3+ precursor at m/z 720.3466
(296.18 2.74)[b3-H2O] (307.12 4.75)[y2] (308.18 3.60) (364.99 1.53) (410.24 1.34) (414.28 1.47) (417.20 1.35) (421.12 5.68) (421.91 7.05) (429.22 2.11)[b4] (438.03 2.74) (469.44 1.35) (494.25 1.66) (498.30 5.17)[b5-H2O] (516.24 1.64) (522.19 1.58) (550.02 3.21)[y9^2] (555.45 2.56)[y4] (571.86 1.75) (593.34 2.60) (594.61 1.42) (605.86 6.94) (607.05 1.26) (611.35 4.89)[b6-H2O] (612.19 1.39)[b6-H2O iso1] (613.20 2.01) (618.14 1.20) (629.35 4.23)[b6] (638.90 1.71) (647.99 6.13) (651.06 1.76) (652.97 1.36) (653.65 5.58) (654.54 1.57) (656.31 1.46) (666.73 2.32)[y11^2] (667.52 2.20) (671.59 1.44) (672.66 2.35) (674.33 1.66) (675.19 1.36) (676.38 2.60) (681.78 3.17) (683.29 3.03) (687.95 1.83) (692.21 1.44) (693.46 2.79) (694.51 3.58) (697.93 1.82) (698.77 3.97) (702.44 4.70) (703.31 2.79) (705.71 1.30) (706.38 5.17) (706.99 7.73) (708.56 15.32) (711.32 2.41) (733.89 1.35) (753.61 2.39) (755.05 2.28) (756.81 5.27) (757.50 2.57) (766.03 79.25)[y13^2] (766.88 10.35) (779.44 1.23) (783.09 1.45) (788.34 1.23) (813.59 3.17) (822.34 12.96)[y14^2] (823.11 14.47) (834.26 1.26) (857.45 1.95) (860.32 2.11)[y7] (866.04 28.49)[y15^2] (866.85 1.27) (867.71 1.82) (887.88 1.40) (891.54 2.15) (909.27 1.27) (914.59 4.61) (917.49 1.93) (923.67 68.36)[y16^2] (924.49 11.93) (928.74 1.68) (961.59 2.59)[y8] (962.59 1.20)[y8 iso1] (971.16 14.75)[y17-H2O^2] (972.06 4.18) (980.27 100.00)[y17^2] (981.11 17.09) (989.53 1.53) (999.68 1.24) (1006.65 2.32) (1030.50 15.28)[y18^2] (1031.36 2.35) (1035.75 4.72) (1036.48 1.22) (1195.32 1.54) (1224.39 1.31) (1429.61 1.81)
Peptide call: VTLDSITPYAHTGM[Oxidation]TTFC[Carbamidomethyl]K (prob. 0.99)
Molecular formula: C94H147N23O31S2
Precursor error: +4.9 ppm
Bond coverage: 12 of 18
Organism: Trypanosoma brucei
Measured neutral mass: 2158.018 Da
Order not shown by the fragments: T7-P8, Y9-A10, G13-T15, T16-F17, C18-K19

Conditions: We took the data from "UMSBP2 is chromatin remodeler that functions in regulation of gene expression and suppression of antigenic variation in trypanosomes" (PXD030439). The sample was obtained from Trypanosoma brucei. Sample conditions: material: cell lysate; treatment: affinity pull-down with TbUMSBP2 bait; extract: high-salt eluate, SDS-PAGE gel band, tryptic digest. Digestion enzyme: trypsin. Instrument and fragmentation method: LTQ Orbitrap, CID. Fragment tolerance: 0.5 m/z.